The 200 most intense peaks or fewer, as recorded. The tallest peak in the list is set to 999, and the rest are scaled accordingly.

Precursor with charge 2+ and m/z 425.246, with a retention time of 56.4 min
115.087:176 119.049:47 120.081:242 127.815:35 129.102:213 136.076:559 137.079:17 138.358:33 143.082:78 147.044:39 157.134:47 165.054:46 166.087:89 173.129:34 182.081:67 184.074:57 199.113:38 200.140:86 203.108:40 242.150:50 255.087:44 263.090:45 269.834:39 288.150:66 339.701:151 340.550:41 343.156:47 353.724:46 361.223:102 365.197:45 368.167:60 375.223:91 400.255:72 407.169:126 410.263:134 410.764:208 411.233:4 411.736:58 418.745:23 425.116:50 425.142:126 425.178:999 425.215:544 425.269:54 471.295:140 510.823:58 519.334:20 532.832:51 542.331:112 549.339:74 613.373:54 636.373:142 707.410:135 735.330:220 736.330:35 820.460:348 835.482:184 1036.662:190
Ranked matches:
* AAASAKLAF 0.99
Modified residues: none
Molecular formula: C39H64N10O11
Calculated mass: 848.4756 Da
Intensity explained: 14%
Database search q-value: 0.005
Taxon: Homo sapiens
Observed mass: 848.477 Da
Residues whose order the peaks leave open: A5-L7
Explained peaks: 115.087 = a(2), 120.081 = immonium F, 143.082 = b(2), 166.087 = y(1), 549.339 = y(5), 613.373 = b(7), 636.373 = y(6), 707.410 = y(7)

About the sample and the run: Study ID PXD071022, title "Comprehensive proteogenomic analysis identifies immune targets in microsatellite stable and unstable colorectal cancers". Material from Homo sapiens was analysed. Conditions of this sample: material: primary tumor tissue (colon); clinical group: colorectal adenocarcinoma; extract: HLA class I peptides (W6/32 immunoprecipitation). A protease was not used on the sample before the peptides were measured. The instrument used was Orbitrap Ascend.